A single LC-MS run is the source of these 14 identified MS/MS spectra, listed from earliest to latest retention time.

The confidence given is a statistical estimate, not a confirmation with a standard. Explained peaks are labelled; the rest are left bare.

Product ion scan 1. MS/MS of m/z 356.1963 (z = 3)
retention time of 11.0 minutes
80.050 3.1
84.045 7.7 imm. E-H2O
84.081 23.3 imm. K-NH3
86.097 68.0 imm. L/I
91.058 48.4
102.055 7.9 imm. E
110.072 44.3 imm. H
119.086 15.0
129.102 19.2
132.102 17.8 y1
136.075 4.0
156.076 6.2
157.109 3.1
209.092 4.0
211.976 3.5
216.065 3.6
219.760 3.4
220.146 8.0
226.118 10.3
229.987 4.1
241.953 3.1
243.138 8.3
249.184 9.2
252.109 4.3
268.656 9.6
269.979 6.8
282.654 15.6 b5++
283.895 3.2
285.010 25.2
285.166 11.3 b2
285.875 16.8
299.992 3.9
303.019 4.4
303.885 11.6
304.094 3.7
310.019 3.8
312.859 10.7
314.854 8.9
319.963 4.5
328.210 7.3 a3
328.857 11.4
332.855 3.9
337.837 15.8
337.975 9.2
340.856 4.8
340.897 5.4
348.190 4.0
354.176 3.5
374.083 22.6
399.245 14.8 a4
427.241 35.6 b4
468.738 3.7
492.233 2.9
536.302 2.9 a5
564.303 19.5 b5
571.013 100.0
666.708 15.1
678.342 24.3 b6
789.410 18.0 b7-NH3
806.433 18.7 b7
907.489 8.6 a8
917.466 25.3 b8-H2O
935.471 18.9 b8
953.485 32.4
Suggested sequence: RQAAHNKEL
Certainty: high
Backbone bonds with an ion: 6 of 8
From protein: Rho guanine nucleotide exchange factor 40 (ARHGEF40, Q8TER5)
Measured neutral mass: 1065.567 Da

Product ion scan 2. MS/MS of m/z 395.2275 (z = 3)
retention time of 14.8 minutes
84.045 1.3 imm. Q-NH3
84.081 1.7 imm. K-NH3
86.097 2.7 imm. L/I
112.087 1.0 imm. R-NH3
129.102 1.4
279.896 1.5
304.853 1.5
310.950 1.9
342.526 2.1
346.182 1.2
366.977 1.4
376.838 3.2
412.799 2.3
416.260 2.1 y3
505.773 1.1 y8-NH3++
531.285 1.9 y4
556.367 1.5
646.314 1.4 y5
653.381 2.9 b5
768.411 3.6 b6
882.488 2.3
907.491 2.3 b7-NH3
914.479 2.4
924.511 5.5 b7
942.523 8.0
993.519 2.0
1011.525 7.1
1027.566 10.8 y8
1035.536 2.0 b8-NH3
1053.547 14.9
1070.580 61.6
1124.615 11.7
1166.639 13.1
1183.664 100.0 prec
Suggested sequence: RPKRDDRQL
Certainty: fairly high
Backbone bonds with an ion: 5 of 8
From protein: Intraflagellar transport protein 122 homolog (IFT122, Q9HBG6)
Measured neutral mass: 1182.661 Da

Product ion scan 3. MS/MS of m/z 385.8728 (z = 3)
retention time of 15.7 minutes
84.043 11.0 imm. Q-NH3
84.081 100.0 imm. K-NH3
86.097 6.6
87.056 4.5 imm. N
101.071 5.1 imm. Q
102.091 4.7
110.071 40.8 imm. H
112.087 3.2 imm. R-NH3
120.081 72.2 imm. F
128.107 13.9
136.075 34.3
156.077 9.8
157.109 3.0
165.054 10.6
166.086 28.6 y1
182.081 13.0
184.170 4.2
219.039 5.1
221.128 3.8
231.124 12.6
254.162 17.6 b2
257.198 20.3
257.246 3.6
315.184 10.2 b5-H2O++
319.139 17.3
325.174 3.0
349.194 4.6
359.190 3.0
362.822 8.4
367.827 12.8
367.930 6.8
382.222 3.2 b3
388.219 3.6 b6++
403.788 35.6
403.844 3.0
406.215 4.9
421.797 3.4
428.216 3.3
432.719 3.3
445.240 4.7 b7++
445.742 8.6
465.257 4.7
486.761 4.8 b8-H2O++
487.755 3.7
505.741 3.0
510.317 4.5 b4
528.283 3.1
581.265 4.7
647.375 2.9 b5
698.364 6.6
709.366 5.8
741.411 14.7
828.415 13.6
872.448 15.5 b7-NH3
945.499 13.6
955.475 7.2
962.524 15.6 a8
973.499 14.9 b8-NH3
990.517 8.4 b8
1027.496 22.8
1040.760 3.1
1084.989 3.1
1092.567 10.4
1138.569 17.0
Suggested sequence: RPQKHQNTF
Certainty: high
Backbone bonds with an ion: 7 of 8
From protein: Uncharacterized protein C9orf85 (C9orf85, Q96MD7)
Measured neutral mass: 1154.597 Da

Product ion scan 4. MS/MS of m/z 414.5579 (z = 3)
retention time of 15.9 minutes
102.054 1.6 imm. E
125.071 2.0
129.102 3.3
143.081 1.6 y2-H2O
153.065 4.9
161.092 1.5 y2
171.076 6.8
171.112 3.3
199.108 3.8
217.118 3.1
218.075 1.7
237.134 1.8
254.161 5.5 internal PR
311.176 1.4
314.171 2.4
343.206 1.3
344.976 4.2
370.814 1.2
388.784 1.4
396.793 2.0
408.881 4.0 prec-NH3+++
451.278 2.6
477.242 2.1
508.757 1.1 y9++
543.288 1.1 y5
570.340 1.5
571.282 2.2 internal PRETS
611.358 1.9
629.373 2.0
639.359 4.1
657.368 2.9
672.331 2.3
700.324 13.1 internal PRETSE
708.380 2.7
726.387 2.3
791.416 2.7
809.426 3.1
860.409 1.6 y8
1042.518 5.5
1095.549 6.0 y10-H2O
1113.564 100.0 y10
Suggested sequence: KPRETSEPRAA
Certainty: high
Backbone bonds with an ion: 5 of 10
From protein: Leucine-rich repeat-containing protein 42 (LRRC42, Q9Y546)
Measured neutral mass: 1240.652 Da

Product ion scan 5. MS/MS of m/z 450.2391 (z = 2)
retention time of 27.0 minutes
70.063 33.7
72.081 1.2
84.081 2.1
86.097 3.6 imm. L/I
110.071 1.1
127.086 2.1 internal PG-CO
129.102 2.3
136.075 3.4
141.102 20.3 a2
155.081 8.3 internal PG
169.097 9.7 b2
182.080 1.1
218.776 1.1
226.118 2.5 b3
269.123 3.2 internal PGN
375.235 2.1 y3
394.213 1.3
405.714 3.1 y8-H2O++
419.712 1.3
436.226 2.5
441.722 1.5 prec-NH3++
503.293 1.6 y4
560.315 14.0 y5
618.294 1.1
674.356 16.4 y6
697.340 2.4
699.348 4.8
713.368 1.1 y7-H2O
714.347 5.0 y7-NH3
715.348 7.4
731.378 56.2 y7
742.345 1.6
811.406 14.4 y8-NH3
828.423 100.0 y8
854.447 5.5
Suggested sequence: APGNGQRSL
Certainty: high
Backbone bonds with an ion: 6 of 8
From protein: B-cell CLL/lymphoma 9-like protein (BCL9L, Q86UU0)
Measured neutral mass: 898.464 Da

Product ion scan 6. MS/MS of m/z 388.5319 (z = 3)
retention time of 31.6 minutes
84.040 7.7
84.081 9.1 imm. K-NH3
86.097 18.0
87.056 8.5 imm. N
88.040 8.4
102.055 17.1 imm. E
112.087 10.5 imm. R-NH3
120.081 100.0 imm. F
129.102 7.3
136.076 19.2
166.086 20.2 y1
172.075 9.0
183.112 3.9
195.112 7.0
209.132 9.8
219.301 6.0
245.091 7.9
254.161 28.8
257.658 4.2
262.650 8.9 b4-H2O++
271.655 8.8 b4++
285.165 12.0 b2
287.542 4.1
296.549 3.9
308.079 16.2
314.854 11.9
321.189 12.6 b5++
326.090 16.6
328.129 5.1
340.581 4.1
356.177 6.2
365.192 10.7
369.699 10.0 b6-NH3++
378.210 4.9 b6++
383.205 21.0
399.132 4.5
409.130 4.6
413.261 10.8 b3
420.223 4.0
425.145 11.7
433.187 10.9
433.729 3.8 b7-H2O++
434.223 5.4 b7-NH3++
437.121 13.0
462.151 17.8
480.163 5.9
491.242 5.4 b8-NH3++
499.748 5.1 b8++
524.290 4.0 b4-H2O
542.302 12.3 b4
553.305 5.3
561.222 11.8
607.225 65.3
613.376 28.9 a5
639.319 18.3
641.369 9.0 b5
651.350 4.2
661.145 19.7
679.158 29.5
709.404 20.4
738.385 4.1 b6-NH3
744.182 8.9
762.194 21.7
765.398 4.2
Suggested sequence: RQKEVNENF
Certainty: high
Backbone bonds with an ion: 6 of 8
From protein: NADH dehydrogenase [ubiquinone] iron-sulfur protein 6, mitochondrial (NDUFS6, O75380)
Measured neutral mass: 1162.574 Da

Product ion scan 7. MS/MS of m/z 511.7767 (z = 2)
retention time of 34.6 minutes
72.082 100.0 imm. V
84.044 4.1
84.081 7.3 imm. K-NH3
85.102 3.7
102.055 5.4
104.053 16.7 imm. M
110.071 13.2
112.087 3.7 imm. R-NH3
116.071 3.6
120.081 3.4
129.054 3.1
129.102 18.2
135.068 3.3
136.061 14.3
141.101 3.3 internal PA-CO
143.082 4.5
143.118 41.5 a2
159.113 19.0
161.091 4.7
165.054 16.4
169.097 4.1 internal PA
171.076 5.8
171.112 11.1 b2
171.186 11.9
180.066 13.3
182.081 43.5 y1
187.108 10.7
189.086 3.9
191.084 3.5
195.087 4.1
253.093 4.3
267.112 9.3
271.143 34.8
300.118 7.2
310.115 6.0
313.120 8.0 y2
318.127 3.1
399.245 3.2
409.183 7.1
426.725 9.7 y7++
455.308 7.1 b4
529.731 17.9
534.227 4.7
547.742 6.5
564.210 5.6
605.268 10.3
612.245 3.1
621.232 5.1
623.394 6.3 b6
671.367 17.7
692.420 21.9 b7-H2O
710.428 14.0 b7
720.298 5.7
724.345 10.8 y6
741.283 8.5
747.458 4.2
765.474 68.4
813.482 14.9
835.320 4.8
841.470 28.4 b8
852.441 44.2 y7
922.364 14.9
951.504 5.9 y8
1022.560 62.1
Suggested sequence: AVKRPASMY
Certainty: high
Backbone bonds with an ion: 7 of 8
From protein: Tripartite motif-containing protein 2 (TRIM2, Q9C040)
Measured neutral mass: 1021.539 Da

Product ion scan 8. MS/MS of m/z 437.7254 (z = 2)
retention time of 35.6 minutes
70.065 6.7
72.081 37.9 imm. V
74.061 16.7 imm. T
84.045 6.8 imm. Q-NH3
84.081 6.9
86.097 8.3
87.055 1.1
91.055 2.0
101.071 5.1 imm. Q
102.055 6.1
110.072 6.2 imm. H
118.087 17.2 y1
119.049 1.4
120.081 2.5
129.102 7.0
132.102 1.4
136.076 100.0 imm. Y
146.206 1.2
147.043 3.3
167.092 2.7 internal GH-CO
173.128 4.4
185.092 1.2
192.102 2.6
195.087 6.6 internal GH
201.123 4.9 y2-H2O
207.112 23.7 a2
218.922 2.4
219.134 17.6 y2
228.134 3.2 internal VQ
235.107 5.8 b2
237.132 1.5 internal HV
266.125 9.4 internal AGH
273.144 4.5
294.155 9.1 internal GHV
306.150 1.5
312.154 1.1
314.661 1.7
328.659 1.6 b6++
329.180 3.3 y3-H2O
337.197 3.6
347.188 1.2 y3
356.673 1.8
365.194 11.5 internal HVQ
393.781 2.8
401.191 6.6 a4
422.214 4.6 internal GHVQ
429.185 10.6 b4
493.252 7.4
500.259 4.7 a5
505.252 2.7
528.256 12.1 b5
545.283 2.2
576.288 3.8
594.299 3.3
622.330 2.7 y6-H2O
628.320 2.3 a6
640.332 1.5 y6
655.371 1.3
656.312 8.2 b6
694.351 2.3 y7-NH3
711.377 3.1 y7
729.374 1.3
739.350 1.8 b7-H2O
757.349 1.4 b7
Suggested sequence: YAGHVQTV
Certainty: high
Backbone bonds with an ion: 6 of 7
From protein: Trinucleotide repeat-containing gene 18 protein (TNRC18, O15417)
Measured neutral mass: 873.436 Da

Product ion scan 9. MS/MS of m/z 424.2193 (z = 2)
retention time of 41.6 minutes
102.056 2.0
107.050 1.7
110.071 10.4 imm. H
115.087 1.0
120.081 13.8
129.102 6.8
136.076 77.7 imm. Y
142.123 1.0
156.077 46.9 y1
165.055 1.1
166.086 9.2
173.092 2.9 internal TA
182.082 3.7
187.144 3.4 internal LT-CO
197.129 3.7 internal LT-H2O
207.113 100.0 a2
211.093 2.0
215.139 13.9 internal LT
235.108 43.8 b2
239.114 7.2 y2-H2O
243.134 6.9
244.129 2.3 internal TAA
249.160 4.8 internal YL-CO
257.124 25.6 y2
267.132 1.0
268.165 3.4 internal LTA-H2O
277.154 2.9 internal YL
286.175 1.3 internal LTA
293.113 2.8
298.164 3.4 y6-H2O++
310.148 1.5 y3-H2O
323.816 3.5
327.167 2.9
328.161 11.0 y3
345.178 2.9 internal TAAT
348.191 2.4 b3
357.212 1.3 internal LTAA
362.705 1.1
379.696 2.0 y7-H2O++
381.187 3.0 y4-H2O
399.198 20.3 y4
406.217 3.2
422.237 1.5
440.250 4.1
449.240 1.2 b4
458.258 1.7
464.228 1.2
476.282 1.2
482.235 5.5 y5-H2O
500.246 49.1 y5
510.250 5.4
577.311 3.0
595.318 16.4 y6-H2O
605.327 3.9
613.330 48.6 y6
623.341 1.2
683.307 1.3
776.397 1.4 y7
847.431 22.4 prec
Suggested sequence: AYLTAATH
Certainty: high
Backbone bonds with an ion: 7 of 7
From protein: Coatomer subunit alpha (COPA, P53621)
Measured neutral mass: 846.424 Da

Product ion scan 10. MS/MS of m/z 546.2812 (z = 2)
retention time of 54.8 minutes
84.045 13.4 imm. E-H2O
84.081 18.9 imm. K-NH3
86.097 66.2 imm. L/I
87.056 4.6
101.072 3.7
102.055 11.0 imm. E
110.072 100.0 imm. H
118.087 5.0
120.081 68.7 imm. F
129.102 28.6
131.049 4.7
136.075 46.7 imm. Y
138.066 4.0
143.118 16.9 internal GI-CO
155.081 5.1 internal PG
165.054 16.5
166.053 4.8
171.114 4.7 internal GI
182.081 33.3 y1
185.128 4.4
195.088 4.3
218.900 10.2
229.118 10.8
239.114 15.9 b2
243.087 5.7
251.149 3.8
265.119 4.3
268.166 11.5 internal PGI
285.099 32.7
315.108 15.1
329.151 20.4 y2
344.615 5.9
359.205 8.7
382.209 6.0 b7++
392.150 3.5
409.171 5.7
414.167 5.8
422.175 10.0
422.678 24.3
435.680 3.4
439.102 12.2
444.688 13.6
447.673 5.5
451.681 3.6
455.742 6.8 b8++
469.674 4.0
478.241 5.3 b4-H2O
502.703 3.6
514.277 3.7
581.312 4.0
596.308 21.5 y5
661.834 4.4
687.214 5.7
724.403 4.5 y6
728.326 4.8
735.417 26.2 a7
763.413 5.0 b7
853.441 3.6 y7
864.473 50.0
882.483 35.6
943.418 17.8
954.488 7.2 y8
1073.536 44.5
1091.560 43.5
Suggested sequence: HTEKPGIFY
Certainty: high
Backbone bonds with an ion: 6 of 8
From protein: Centrosome-associated protein ALMS1 (ALMS1, Q8TCU4)
Measured neutral mass: 1090.548 Da

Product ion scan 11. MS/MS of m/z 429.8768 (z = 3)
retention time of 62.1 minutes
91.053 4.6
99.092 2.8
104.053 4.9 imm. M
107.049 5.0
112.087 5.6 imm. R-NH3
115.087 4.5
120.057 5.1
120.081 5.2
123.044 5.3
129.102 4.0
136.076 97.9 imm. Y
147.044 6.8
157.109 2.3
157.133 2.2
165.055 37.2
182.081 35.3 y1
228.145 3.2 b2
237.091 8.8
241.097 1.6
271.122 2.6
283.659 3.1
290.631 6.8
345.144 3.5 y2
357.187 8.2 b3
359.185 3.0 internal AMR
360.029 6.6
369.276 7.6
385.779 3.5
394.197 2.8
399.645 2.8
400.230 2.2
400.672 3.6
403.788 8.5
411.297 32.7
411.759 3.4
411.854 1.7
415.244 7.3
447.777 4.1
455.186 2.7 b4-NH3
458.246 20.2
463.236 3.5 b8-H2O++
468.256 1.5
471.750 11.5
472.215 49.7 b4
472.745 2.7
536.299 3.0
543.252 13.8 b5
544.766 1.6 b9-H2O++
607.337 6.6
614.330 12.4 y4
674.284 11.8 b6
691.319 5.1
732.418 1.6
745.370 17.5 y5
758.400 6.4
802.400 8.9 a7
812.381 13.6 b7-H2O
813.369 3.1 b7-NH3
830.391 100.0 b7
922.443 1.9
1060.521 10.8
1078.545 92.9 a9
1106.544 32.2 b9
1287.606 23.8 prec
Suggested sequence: RAEDAMRLYY
Certainty: high
Backbone bonds with an ion: 8 of 9
From protein: DNA-directed RNA polymerase II subunit RPB9 (POLR2I, P36954)
Measured neutral mass: 1286.609 Da

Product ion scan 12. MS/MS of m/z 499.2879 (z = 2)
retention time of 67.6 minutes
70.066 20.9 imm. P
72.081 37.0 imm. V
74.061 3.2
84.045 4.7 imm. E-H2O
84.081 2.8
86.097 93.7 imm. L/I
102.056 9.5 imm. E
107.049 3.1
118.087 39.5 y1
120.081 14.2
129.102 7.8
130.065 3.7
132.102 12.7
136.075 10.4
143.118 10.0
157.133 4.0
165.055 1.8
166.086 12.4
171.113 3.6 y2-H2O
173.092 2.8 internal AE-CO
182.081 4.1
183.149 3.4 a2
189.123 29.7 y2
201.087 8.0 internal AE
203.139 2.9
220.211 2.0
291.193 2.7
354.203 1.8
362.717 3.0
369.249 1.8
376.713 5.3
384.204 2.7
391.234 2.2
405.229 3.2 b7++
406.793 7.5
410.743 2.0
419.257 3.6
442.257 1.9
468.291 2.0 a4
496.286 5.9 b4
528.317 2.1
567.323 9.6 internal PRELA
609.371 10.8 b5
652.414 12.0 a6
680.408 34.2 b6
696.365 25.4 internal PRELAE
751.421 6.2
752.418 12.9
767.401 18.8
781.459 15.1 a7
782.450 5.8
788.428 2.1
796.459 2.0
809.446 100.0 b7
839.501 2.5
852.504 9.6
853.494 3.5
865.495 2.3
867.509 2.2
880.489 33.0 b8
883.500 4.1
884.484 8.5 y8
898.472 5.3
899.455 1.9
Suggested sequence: LPRELAEAV
Certainty: fairly high
Other contenders: LRPEAELAV [very low]
More than one peptide fits the precursor and some of the fragments.
Backbone bonds with an ion: 6 of 8
From protein: SUMO-activating enzyme subunit 2 (UBA2, Q9UBT2)
Measured neutral mass: 996.561 Da

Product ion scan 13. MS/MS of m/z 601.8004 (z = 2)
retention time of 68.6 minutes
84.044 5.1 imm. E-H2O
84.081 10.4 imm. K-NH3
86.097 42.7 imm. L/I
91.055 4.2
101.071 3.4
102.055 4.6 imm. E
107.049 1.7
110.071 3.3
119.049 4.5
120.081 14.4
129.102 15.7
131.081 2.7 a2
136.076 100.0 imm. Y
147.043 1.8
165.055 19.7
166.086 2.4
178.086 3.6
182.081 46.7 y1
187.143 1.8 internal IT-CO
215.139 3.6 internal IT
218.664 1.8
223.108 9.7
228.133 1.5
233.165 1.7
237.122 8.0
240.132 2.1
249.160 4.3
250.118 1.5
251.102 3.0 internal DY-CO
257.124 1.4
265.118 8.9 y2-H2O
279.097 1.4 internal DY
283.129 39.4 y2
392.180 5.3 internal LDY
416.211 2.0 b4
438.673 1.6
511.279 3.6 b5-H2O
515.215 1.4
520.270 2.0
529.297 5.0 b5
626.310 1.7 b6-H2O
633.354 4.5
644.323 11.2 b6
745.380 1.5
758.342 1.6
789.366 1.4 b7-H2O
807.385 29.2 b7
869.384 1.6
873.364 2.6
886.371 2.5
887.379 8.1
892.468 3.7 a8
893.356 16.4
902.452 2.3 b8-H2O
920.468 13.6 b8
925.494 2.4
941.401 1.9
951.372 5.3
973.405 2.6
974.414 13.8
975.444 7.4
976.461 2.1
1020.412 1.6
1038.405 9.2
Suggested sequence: ASEKLDYITY
Certainty: high
Backbone bonds with an ion: 6 of 9
From protein: Splicing factor 3A subunit 3 (SF3A3, Q12874)
Measured neutral mass: 1201.586 Da

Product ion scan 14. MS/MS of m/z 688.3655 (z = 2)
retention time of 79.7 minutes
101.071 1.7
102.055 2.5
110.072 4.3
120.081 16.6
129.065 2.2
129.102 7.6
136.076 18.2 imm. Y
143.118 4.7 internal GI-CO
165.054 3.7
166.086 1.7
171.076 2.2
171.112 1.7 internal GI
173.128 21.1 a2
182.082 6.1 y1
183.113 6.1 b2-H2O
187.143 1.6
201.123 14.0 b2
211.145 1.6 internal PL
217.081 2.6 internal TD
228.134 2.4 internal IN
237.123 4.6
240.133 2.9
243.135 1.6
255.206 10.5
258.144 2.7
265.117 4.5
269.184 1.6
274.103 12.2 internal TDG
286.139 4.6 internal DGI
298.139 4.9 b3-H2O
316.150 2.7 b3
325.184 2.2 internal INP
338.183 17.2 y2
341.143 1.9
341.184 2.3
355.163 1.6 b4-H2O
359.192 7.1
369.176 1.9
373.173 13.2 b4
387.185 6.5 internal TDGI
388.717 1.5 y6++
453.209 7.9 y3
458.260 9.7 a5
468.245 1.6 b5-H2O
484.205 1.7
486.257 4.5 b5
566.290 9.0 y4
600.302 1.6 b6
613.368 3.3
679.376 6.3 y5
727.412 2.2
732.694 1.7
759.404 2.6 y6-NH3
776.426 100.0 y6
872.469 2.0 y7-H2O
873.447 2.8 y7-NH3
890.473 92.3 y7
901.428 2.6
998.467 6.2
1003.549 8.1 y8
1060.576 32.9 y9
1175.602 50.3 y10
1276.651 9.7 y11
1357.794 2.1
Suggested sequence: VTDGINPLIDRY
Certainty: high
Backbone bonds with an ion: 11 of 11
From protein: FRAS1-related extracellular matrix protein 2 (FREM2, Q5SZK8)
Measured neutral mass: 1374.716 Da

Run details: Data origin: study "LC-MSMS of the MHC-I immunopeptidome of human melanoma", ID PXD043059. Species: Homo sapiens. The sample: extract: MHC class I immunoprecipitated peptides. The spectra come from peptides that were not subjected to protease digestion. MS/MS acquired on orbitrap.